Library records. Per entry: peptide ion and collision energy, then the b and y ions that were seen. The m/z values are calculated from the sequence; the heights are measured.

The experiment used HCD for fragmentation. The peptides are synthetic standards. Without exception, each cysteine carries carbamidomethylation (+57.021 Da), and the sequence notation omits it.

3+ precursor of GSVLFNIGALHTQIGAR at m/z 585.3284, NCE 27
    145.0608   1 [b2]
    175.1190   2 [y1]
    244.1292   19 [b3]
    303.1775   3 [y3]
    357.2133   5 [b4]
    391.7170   4 [y7 2+]
    416.2616   2 [y4]
    448.2591   2 [y8 2+]
    483.7776   4 [y9 2+]
    504.2816   3 [b5]
    512.2883   32 [y10 2+]
    544.3202   3 [y5]
    568.8304   17 [y11 2+]
    625.8518   42 [y12 2+]
    645.3679   10 [y6]
    699.3860   100 [y13 2+]
    755.9281   49 [y14 2+]
    782.4268   13 [y7]
    805.4623   5 [y15 2+]
    895.5108   6 [y8]
    966.5479   3 [y9]
    1023.5694   11 [y10]
    1136.6534   2 [y11]

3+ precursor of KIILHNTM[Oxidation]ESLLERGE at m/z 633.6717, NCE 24
    148.0604   39 [y1]
    242.1863   11 [b2]
    355.2704   17 [b3]
    360.2318   11 [b6 2+]
    361.1830   11 [y3]
    410.7556   17 [b7 2+]
    468.3544   11 [b4]
    484.2733   22 [b8 2+]
    490.2256   39 [y4]
    548.7946   39 [b9 2+]
    590.7794   11 [y10 2+]
    592.3106   39 [b10 2+]
    603.3097   94 [y5]
    605.4133   17 [b5]
    647.8008   11 [y11 2+]
    648.8527   39 [b11 2+]
    705.3947   11 [b12 2+]
    772.8723   39 [y13 2+]
    803.4258   39 [y7]
    829.4143   100 [y14 2+]
    885.9564   94 [y15 2+]
    932.4683   33 [y8]
    1079.5038   6 [y9]
    1180.5514   6 [y10]

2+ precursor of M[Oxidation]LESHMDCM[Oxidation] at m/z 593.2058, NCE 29
    166.0532   68 [y1]
    261.1267   50 [b2]
    326.0839   47 [y2]
    390.1693   34 [b3]
    709.2102   27 [y5]
    796.2422   32 [y6]
    860.3277   36 [b7]
    925.2849   100 [y7]
    1020.3583   29 [b8]
    1038.3689   23 [y8]

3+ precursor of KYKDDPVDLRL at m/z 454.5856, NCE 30
    132.1019   7 [y1]
    288.2030   12 [y2]
    292.1656   9 [b2]
    325.6609   37 [b5 2+]
    356.7213   31 [y6 2+]
    374.1872   13 [b6 2+]
    401.2871   65 [y3]
    420.2605   2 [b3]
    423.7214   5 [b7 2+]
    481.2349   4 [b8 2+]
    516.3140   100 [y4]
    535.2875   5 [b4]
    535.7957   6 [y9 2+]
    615.3824   22 [y5]
    617.3273   11 [y10 2+]
    650.3144   15 [b5]
    712.4352   54 [y6]
    747.3672   3 [b6]
    942.4891   6 [y8]

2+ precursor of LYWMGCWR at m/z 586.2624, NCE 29
    175.1190   5 [y1]
    277.1547   17 [b2]
    361.1983   2 [y2]
    448.1887   4 [y6 2+]
    463.2340   8 [b3]
    521.2289   3 [y3]
    578.2504   51 [y4]
    709.2908   56 [y5]
    895.3702   100 [y6]
    1058.4335   11 [y7]

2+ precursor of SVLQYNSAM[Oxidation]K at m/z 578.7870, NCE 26
    147.1128   6 [y1]
    187.1077   66 [b2]
    294.1482   7 [y2]
    300.1918   20 [b3]
    365.1853   3 [y3]
    428.2504   8 [b4]
    429.1947   8 [y7 2+]
    452.2173   9 [y4]
    485.7368   59 [y8 2+]
    535.2710   1 [y9 2+]
    566.2603   27 [y5]
    591.3137   4 [b5]
    729.3236   100 [y6]
    857.3822   60 [y7]
    970.4662   72 [y8]

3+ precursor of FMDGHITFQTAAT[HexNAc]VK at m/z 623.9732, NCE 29
    147.1128   40 [y1]
    246.1812   30 [y2]
    279.1162   12 [b2]
    394.1431   3 [b3]
    539.2448   3 [b9 2+]
    588.2235   100 [b5]
    589.7686   14 [b10 2+]
    625.2872   16 [b11 2+]
    660.8057   18 [b12 2+]
    701.3076   99 [b6]
    796.4017   3 [y13 2+]
    802.3552   29 [b7]
    949.4236   13 [b8]
    1077.4822   19 [b9]
    1178.5299   9 [b10]
    1249.5670   11 [b11]
    1320.6041   16 [b12]

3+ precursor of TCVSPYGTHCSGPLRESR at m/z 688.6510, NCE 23
    262.0856   44 [b2]
    262.1510   4 [y2]
    361.1540   20 [b3]
    448.1860   15 [b4]
    599.7909   2 [y10 2+]
    650.3148   2 [y11 2+]
    678.8255   5 [y12 2+]
    760.3572   4 [y13 2+]
    808.8835   76 [y14 2+]
    852.3995   94 [y15 2+]
    901.9338   100 [y16 2+]
    981.9491   1 [y17 2+]

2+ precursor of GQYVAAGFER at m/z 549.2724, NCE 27
    175.1190   5 [y1]
    186.0873   97 [b2]
    304.1616   2 [y2]
    349.1506   59 [b3]
    448.2191   10 [b4]
    451.2299   4 [y3]
    456.7323   5 [y8 2+]
    508.2514   32 [y4]
    519.2562   5 [b5]
    579.2885   40 [y5]
    590.2933   3 [b6]
    650.3256   100 [y6]
    749.3940   51 [y7]
    912.4574   60 [y8]

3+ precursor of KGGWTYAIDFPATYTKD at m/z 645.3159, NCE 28
    134.0448   5 [y1]
    262.1397   10 [y2]
    314.1529   2 [y5 2+]
    347.1714   3 [b6 2+]
    363.1874   9 [y3]
    382.6899   12 [b7 2+]
    398.1978   90 [y7 2+]
    429.2245   4 [b4]
    439.2320   4 [b8 2+]
    471.7320   17 [y8 2+]
    496.7455   7 [b9 2+]
    526.2507   8 [y4]
    530.2722   8 [b5]
    570.2797   3 [b10 2+]
    618.8060   3 [b11 2+]
    621.3060   2 [y11 2+]
    627.2985   19 [y5]
    693.3355   20 [b6]
    698.3356   24 [y6]
    764.3726   61 [b7]
    795.3883   100 [y7]
    877.4567   17 [b8]
    942.4567   14 [y8]
    992.4836   77 [b9]
    1057.4836   23 [y9]
    1139.5520   25 [b10]
    1170.5677   3 [y10]
    1241.6049   1 [y11]